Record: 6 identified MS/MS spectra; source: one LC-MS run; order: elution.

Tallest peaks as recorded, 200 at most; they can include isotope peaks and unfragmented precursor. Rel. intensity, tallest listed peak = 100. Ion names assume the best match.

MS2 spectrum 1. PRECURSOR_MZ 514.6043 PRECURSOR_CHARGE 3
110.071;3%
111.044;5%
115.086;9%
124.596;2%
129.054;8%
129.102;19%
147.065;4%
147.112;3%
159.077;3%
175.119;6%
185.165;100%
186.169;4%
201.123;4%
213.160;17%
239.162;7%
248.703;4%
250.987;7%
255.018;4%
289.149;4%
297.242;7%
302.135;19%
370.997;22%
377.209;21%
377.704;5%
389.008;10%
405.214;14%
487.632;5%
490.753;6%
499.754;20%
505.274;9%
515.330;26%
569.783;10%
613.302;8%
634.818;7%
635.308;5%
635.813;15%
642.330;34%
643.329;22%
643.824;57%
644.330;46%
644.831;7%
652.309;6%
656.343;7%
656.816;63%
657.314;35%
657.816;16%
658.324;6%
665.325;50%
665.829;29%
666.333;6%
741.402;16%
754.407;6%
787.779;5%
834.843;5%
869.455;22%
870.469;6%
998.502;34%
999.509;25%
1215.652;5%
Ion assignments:
175.119: y1
377.209: y3
505.274: y4
642.330: y5
741.402: y6
869.455: y7
998.502: y8
499.754: y8²⁺
665.325: y11²⁺
213.160: b2
490.753: y8-H2O²⁺
569.783: y9-NH3²⁺
613.302: y10-NH3²⁺
656.816: y11-NH3²⁺
185.165: a2
201.123: internal-IS
110.071: imm(H)
186.169: a2+i
643.329: y5+i
657.314: y11-NH3²⁺+i
657.816: y11-NH3²⁺+2i
658.324: y11-NH3²⁺+3i
665.829: y11²⁺+i
666.333: y11²⁺+2i
999.509: y8+i
Proposed peptides:
  VISSR(+0.98)EQVHQTTR - fairly confident
Chemical formula: C63H108N22O23 | Share of listed intensity explained: 61% | Order not shown by the fragments: V1-I2, S3-R5

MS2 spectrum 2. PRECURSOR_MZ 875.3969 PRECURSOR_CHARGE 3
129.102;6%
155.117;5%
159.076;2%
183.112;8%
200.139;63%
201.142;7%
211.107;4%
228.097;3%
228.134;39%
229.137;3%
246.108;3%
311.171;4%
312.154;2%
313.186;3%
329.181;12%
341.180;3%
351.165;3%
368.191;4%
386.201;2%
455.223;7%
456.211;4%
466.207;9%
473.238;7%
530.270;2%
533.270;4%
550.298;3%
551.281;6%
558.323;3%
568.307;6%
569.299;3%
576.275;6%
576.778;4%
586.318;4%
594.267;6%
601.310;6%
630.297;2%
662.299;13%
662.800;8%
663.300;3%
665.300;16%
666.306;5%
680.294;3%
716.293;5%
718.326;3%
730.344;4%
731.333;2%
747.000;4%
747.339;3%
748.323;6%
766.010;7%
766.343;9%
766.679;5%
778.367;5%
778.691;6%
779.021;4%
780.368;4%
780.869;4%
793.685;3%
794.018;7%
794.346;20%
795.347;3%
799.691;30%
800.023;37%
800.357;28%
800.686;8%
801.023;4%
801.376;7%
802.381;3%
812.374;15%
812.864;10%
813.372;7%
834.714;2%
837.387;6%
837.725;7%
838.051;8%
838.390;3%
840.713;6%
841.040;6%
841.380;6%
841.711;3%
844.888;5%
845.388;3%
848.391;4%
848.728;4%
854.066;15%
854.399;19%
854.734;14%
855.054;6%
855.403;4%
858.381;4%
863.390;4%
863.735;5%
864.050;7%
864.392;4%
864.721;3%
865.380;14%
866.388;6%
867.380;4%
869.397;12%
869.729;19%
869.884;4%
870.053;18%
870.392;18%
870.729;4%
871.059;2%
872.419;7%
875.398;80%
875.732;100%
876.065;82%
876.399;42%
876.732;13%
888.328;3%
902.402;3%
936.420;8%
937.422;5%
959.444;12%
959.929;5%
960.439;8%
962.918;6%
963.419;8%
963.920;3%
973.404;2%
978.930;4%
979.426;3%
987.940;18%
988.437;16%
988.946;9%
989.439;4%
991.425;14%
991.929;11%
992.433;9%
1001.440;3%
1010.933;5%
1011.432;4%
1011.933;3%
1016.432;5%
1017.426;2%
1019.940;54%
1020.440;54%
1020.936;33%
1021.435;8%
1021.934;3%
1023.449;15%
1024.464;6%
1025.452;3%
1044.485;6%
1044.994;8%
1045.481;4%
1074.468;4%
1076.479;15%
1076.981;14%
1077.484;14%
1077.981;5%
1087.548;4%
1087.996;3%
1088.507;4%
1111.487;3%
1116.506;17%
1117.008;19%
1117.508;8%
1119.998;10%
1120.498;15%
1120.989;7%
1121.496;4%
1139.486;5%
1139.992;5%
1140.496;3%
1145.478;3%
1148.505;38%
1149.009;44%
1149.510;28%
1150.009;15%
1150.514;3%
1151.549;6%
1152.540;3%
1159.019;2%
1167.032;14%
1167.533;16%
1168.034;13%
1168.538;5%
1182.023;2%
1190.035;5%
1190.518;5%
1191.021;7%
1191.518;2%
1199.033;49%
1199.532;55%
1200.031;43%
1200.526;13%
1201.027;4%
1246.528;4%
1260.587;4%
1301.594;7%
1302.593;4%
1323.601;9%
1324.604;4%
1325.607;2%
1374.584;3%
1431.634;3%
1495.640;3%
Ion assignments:
466.207: y4
594.267: y5
665.300: y6
794.346: y7
865.380: y8
936.420: y9
1023.449: y10
1151.549: y11
576.275: y11²⁺
1323.601: y13
662.299: y13²⁺
1495.640: y15
748.323: y15²⁺
812.374: y16²⁺
869.884: y17²⁺
962.918: y19²⁺
991.425: y20²⁺
1019.940: y21²⁺
1076.479: y22²⁺
1119.998: y23²⁺
1148.505: y24²⁺
766.010: y24³⁺
1199.033: y25²⁺
799.691: y25³⁺
837.387: y26³⁺
228.134: b2
329.181: b3
386.201: b4
473.238: b5
586.318: b6
1001.440: b11
1301.594: b14
801.376: b17²⁺
844.888: b18²⁺
1182.023: b25²⁺
530.270: y5-CH4SO
730.344: y7-CH4SO
872.419: y9-CH4SO
1087.548: y11-CH4SO
630.297: y13-CH4SO²⁺
1431.634: y15-CH4SO
780.368: y16-CH4SO²⁺
987.940: y21-CH4SO²⁺
1010.933: y21-H2O²⁺
1044.485: y22-CH4SO²⁺
1087.996: y23-CH4SO²⁺
1111.487: y23-NH3²⁺
1116.506: y24-CH4SO²⁺
1167.032: y25-CH4SO²⁺
1190.035: y25-H2O²⁺
1190.518: y25-NH3²⁺
211.107: b2-NH3
311.171: b3-H2O
312.154: b3-NH3
368.191: b4-H2O
455.223: b5-H2O
456.211: b5-NH3
568.307: b6-H2O
569.299: b6-NH3
200.139: a2
558.323: a6
854.066: parent-CH4SO³⁺
869.397: parent-H2O³⁺
875.398: parent³⁺
159.076: internal-TG
228.097: internal-TGS-H2O
246.108: internal-TGS
201.142: a2+i
229.137: b2+i
576.778: y11²⁺+i
662.800: y13²⁺+i
663.300: y13²⁺+2i
666.306: y6+i
766.343: y24³⁺+i
766.679: y24³⁺+2i
780.869: y16-CH4SO²⁺+i
795.347: y7+i
800.023: y25³⁺+i
800.357: y25³⁺+2i
800.686: y25³⁺+3i
837.725: y26³⁺+i
845.388: b18²⁺+i
854.399: parent-CH4SO³⁺+i
854.734: parent-CH4SO³⁺+2i
866.388: y8+i
869.729: parent-H2O³⁺+i
875.732: parent³⁺+i
876.065: parent³⁺+2i
876.399: parent³⁺+3i
937.422: y9+i
963.419: y19²⁺+i
963.920: y19²⁺+2i
988.437: y21-CH4SO²⁺+i
988.946: y21-CH4SO²⁺+2i
989.439: y21-CH4SO²⁺+3i
991.929: y20²⁺+i
992.433: y20²⁺+2i
1011.432: y21-H2O²⁺+i
1011.933: y21-H2O²⁺+2i
1020.440: y21²⁺+i
1020.936: y21²⁺+2i
1021.435: y21²⁺+3i
1044.994: y22-CH4SO²⁺+i
1076.981: y22²⁺+i
1077.484: y22²⁺+2i
1077.981: y22²⁺+3i
1088.507: y23-CH4SO²⁺+i
1117.008: y24-CH4SO²⁺+i
1117.508: y24-CH4SO²⁺+2i
1120.498: y23²⁺+i
1149.009: y24²⁺+i
1149.510: y24²⁺+2i
1150.009: y24²⁺+3i
1167.533: y25-CH4SO²⁺+i
1168.034: y25-CH4SO²⁺+2i
1168.538: y25-CH4SO²⁺+3i
1191.021: y25-NH3²⁺+i
1191.518: y25-NH3²⁺+2i
1199.532: y25²⁺+i
1200.031: y25²⁺+2i
1200.526: y25²⁺+3i
1302.593: b14+i
1324.604: y13+i
1325.607: y13+2i
Proposed peptides:
  NLTGSLGGGEDKGDGDKSAAEAQGM(+15.99)SR - confident
Chemical formula: C102H170N34O45S | Share of listed intensity explained: 82% | Order not shown by the fragments: G9-E10, G13-D14, G15-D16, G24-M25, S26-R27

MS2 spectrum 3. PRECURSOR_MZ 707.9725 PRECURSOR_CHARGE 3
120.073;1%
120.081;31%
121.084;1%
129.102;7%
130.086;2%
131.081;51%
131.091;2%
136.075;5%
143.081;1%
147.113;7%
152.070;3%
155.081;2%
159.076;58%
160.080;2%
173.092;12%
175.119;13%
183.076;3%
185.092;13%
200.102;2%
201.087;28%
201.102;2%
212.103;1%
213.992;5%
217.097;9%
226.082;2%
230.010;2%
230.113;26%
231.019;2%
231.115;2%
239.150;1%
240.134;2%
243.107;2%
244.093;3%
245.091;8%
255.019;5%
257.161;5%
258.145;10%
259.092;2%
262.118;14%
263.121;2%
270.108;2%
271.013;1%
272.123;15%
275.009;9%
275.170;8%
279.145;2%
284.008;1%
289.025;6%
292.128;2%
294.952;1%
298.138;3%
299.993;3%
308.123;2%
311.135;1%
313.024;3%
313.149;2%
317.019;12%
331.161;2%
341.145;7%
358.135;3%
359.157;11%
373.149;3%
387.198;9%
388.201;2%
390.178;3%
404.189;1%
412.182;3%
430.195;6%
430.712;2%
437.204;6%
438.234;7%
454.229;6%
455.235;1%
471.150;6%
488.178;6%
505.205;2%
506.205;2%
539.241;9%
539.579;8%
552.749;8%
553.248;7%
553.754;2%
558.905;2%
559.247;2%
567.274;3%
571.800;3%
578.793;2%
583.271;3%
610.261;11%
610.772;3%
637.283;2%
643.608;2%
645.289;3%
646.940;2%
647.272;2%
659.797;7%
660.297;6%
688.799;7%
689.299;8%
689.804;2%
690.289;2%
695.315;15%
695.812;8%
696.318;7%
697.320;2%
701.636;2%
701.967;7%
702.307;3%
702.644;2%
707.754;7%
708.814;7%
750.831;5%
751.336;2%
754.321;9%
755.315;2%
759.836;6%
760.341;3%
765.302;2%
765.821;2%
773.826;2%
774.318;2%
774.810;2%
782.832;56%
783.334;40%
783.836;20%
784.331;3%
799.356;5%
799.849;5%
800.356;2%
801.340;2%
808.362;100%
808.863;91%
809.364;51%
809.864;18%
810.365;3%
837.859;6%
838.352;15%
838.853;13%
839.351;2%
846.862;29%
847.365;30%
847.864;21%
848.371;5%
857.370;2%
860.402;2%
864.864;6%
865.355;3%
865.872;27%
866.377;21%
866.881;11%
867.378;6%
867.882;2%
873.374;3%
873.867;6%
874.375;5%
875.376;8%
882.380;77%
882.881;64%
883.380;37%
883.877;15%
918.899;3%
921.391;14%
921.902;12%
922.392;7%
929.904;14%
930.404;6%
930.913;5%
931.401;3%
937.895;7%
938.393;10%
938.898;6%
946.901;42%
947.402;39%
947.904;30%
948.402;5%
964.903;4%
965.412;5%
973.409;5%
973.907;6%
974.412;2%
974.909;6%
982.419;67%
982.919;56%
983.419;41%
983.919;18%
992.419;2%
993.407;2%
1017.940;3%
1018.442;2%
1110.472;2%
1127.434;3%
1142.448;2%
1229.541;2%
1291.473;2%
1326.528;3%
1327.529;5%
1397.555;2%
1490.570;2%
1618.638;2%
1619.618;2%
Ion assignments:
147.113: y1
275.170: y2
438.234: y3
567.274: y4
637.283: y9²⁺
754.321: y11²⁺
782.832: y12²⁺
846.862: y13²⁺
882.380: y14²⁺
946.901: y15²⁺
982.419: y16²⁺
1017.940: y17²⁺
159.076: b2
230.113: b3
359.157: b4
430.195: b5
129.102: y1-H2O
130.086: y1-NH3
257.161: y2-H2O
258.145: y2-NH3
750.831: y12-CH4SO²⁺
773.826: y12-H2O²⁺
774.318: y12-NH3²⁺
837.859: y13-H2O²⁺
838.352: y13-NH3²⁺
873.374: y14-H2O²⁺
873.867: y14-NH3²⁺
937.895: y15-H2O²⁺
938.393: y15-NH3²⁺
973.409: y16-H2O²⁺
212.103: b3-H2O
341.145: b4-H2O
412.182: b5-H2O
131.081: a2
331.161: a4
701.967: parent-H2O³⁺
143.081: internal-AA
173.092: internal-AE-CO
183.076: internal-AE-H2O
200.102: internal-AQ
201.087: internal-AE
259.092: internal-EE
272.123: internal-AAE
292.128: internal-YQ
136.075: imm(Y)
160.080: b2+i
231.115: b3+i
702.307: parent-H2O³⁺+i
702.644: parent-H2O³⁺+2i
751.336: y12-CH4SO²⁺+i
783.334: y12²⁺+i
783.836: y12²⁺+2i
838.853: y13-NH3²⁺+i
839.351: y13-NH3²⁺+2i
847.365: y13²⁺+i
847.864: y13²⁺+2i
848.371: y13²⁺+3i
874.375: y14-NH3²⁺+i
882.881: y14²⁺+i
883.380: y14²⁺+2i
883.877: y14²⁺+3i
938.898: y15-NH3²⁺+i
947.402: y15²⁺+i
947.904: y15²⁺+2i
948.402: y15²⁺+3i
973.907: y16-H2O²⁺+i
974.412: y16-H2O²⁺+2i
982.919: y16²⁺+i
983.419: y16²⁺+2i
983.919: y16²⁺+3i
1018.442: y17²⁺+i
Proposed peptides:
  SAAEAQGM(+15.99)SREEYEEYQK - confident
Chemical formula: C87H132N24O36S | Share of listed intensity explained: 56% | Order not shown by the fragments: M8-S9, R10-E14

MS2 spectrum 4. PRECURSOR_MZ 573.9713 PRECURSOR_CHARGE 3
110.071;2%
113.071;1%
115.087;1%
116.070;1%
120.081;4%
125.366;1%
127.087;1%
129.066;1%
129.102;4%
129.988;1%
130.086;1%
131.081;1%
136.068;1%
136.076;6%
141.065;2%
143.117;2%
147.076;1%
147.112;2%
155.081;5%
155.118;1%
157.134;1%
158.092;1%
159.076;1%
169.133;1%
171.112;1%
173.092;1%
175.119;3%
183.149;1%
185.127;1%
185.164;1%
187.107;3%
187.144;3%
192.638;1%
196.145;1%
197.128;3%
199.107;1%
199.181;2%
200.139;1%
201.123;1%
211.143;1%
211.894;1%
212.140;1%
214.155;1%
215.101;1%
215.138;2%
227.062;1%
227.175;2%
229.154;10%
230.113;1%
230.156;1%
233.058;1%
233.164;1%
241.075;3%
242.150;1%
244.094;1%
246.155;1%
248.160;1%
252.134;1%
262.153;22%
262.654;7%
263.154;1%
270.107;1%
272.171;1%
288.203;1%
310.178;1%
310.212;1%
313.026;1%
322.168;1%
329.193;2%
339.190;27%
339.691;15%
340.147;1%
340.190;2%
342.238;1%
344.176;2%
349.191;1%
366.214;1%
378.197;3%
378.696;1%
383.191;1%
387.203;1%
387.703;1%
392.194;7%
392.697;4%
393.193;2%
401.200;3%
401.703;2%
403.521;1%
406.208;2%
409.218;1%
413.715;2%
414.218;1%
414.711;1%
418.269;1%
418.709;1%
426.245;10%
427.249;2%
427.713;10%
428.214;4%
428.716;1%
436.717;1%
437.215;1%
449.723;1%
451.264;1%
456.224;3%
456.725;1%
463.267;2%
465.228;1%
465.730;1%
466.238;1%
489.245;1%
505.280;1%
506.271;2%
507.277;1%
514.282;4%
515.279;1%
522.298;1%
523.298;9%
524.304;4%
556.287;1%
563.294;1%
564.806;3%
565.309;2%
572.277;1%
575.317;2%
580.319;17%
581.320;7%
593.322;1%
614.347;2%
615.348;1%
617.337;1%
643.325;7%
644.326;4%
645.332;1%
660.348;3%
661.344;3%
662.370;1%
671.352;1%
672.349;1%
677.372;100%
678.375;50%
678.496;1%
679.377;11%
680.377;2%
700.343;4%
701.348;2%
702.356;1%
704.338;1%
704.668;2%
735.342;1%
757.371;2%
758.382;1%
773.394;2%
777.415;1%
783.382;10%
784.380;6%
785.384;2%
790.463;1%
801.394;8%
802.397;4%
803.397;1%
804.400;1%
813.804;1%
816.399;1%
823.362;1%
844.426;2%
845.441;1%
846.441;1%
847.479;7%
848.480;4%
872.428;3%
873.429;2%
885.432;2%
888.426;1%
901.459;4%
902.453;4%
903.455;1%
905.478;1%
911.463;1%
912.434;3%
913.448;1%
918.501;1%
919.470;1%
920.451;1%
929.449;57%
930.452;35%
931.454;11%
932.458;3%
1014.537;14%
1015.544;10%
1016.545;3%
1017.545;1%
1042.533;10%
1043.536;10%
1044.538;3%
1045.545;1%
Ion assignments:
175.119: y1
272.171: y2
329.193: y3
426.245: y4
523.298: y5
262.153: y5²⁺
580.319: y6
677.372: y7
339.190: y7²⁺
790.463: y8
847.479: y9
515.279: b5
465.730: b10²⁺
1043.536: b11
773.394: b17²⁺
158.092: y1-NH3
409.218: y4-NH3
506.271: y5-NH3
563.294: y6-NH3
660.348: y7-NH3
912.434: b10-H2O
127.087: internal-PG-CO
129.066: internal-AG
131.081: internal-GT-CO
141.065: internal-GT-H2O
143.117: internal-GL-CO
155.081: internal-PG
159.076: internal-GT
171.112: internal-GL
173.092: internal-TA
183.149: internal-LP-CO
211.143: internal-LP
230.113: internal-GTA
242.150: internal-AGL
252.134: internal-PGP
401.200: internal-LEGT
406.208: internal-PGPPG
262.654: y5²⁺+i
263.154: y5²⁺+2i
339.691: y7²⁺+i
340.190: y7²⁺+2i
427.249: y4+i
507.277: y5-NH3+i
524.304: y5+i
581.320: y6+i
678.375: y7+i
679.377: y7+2i
680.377: y7+3i
848.480: y9+i
1044.538: b11+i
1045.545: b11+2i
Proposed peptides:
  GMRGLEGTAGLPGPPGPR - fairly confident
Chemical formula: C73H122N24O22S | Share of listed intensity explained: 49% | Order not shown by the fragments: G1-L5, E6-A9

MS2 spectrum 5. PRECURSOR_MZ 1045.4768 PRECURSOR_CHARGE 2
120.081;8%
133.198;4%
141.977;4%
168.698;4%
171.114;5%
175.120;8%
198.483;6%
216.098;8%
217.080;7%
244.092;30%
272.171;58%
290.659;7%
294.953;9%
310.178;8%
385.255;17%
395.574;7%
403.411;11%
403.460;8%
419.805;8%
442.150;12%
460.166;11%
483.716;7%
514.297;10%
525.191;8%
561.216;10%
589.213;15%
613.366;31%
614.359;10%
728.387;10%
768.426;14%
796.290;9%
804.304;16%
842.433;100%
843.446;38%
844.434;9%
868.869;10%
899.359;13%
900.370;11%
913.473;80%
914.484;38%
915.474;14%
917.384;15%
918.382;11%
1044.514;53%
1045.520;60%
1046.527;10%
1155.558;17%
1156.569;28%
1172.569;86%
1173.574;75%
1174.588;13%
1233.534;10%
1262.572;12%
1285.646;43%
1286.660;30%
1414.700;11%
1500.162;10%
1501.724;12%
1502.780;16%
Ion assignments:
175.120: y1
272.171: y2
385.255: y3
514.297: y4
613.366: y5
728.387: y6
842.433: y8
913.473: y9
1172.569: y11
1285.646: y12
244.092: b2
460.166: b4
589.213: b5
804.304: b7
917.384: b8
216.098: a2
561.216: a5
217.080: internal-TD
914.484: y9+i
918.382: b8+i
1173.574: y11+i
Proposed peptides:
  NETDESQIQMAGGDVELPR isolated at M+1 - fairly confident
Chemical formula: C84H137N25O35S | Share of listed intensity explained: 56% | Order not shown by the fragments: N1-E2, T3-D4, S6-Q7, Q9-M10

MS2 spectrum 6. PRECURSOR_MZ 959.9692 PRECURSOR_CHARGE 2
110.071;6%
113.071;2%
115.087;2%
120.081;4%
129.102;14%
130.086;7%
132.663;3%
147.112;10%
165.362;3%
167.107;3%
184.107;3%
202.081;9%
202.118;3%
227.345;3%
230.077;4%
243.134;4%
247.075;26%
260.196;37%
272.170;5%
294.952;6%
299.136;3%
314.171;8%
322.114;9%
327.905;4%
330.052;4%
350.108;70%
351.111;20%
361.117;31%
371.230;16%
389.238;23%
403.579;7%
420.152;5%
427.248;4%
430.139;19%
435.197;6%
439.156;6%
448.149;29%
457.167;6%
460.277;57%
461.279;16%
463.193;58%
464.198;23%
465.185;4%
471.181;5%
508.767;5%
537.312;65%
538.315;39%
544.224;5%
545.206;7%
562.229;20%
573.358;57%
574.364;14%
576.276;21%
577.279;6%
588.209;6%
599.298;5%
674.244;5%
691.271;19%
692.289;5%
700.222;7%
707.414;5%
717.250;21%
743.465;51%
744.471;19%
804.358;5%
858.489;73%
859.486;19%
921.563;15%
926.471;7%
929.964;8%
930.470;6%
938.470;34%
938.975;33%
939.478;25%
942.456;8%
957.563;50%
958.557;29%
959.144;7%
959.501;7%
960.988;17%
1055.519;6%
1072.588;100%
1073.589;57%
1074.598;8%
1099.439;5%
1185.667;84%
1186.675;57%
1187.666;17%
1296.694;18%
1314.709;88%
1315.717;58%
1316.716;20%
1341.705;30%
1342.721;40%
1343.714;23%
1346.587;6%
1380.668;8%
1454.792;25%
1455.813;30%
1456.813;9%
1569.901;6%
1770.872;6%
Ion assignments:
147.112: y1
260.196: y2
389.238: y3
460.277: y4
573.358: y5
743.465: y7
858.489: y8
957.563: y9
1072.588: y10
1185.667: y11
1314.709: y12
247.075: b2
361.117: b3
448.149: b4
1346.587: b12
129.102: y1-H2O
130.086: y1-NH3
371.230: y3-H2O
1296.694: y12-H2O
1770.872: y16-NH3
430.139: b4-H2O
588.209: b5-NH3
717.250: b6-NH3
420.152: a4
202.081: internal-NS
230.077: internal-DN
243.134: internal-EL
314.171: internal-IAE
461.279: y4+i
574.364: y5+i
744.471: y7+i
859.486: y8+i
1073.589: y10+i
1074.598: y10+2i
1186.675: y11+i
1315.717: y12+i
1316.716: y12+2i
Proposed peptides:
  MDNSR(+0.98)ELDVDGIIAEIK - confident
Chemical formula: C80H135N21O31S | Share of listed intensity explained: 56% | Order not shown by the fragments: M1-D2, G11-I12

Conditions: Organism(s): Homo sapiens. Protease used: trypsin. Which fragmentation method? HCD.